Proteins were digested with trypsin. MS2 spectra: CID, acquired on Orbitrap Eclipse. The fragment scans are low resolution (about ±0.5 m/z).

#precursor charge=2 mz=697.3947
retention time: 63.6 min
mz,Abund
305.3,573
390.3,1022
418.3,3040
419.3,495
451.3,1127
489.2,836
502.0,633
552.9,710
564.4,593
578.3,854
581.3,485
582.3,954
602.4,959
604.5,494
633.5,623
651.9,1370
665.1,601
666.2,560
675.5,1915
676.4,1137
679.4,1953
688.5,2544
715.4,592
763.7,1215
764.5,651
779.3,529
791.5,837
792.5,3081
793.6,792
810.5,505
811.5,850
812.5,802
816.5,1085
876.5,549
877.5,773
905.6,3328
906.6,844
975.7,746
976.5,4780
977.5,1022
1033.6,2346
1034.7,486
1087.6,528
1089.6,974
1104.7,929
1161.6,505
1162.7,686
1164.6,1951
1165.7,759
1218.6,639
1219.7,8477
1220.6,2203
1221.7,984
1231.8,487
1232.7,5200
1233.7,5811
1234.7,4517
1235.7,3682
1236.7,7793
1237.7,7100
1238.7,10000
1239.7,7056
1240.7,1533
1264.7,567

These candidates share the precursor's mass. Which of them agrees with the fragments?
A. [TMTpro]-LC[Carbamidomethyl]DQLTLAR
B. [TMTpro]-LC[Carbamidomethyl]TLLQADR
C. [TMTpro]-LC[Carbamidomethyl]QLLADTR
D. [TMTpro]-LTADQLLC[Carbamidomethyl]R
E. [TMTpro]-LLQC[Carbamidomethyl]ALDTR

Result: B, [TMTpro]-LC[Carbamidomethyl]TLLQADR. The counts of b and y ions that match are 6 for A, 13 for B, 7 for C, 4 for D and 4 for E.

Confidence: confident
Identified fragments: [(1219.7, "b8"), (976.5, "y8"), (905.6, "b5"), (792.5, "b4"), (418.3, "b1"), (688.5, "precursor-H2O++"), (1033.6, "b6"), (1220.6, "b8 isotope"), (679.4, "b3"), (816.5, "y7"), (390.3, "a1"), (977.5, "y8 isotope"), (602.4, "y5"), (1104.7, "b7"), (578.3, "b2"), (906.6, "b5 isotope"), (489.2, "y4"), (793.6, "b4 isotope"), (877.5, "a5"), (715.4, "y6"), (1087.6, "b7-NH3"), (419.3, "b1 isotope"), (1034.7, "b6 isotope")]